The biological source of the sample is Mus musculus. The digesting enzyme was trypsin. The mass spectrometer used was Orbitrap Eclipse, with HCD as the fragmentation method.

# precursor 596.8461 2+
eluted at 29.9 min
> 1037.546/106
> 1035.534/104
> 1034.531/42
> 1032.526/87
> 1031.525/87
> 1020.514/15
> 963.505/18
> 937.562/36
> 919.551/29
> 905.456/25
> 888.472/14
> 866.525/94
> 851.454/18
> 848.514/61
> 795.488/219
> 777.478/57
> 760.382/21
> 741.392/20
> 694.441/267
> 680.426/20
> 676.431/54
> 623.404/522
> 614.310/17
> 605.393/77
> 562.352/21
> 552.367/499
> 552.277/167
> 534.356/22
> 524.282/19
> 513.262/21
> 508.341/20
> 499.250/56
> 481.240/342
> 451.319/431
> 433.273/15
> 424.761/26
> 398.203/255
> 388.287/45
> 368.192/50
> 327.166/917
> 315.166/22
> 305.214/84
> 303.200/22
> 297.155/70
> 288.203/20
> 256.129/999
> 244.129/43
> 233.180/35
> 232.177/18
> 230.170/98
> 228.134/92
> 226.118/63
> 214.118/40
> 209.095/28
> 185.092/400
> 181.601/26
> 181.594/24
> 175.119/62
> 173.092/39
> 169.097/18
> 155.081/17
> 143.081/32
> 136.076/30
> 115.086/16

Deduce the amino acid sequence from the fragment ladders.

Precursor m/z 596.8461 at 2+ works out to 1191.678 Da neutral mass.

y series read C-terminus first; origin at water plus a proton (19.018):
y1 451.319: +432.301 = K(+304.21)
y2 552.367: +101.048 = T
y3 623.404: +71.037 = A
y4 694.441: +71.037 = A
y5 795.488: +101.047 = T
y6 866.525: +71.037 = A
y7 937.562: +71.037 = A
Step from the final y ion to the whole peptide (MH+): 255.12 = a gap that this step does not resolve

For the b series, read from the N-terminus and start from a proton (1.007):
b2 185.092: +184.085 = perhaps P + S (order unknown)
b3 256.129: +71.037 = A
b4 327.166: +71.037 = A
b5 398.203: +71.037 = A
b6 499.250: +101.047 = T

The steps fix [184.085]AAATAATK(tmtpro), where a mass stands for residues that they leave open.

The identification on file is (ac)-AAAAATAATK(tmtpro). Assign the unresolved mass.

(ac)-AA accounts for the 184.085 gap (calc. 184.085).
Peptide mass: 1191.678 Da (calculated).

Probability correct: 99%
What each peak is: internal AA-CO at 115.086 | internal AA at 143.081 | internal AT-H2O at 155.081 | internal AT at 173.092 | b2+ at 185.092 | internal AAA at 214.118 | internal AAT-H2O at 226.118 | a3+ at 228.134 | internal AAT at 244.129 | b3+ at 256.129 | whole tag at 305.214 | internal AAAT at 315.166 | b4+ at 327.166 | b5+ at 398.203 | y6-H2O++ at 424.761 | y1+ at 451.319 | b6-H2O+ at 481.240 | b6+ at 499.250 | y2-H2O+ at 534.356 | b7-H2O+ at 552.277 | y2+ at 552.367 | y3-H2O+ at 605.393 | y3+ at 623.404 | y4-H2O+ at 676.431 | y4+ at 694.441 | y5-H2O+ at 777.478 | y5+ at 795.488 | y6-H2O+ at 848.514 | y6+ at 866.525 | y7-H2O+ at 919.551 | y7+ at 937.562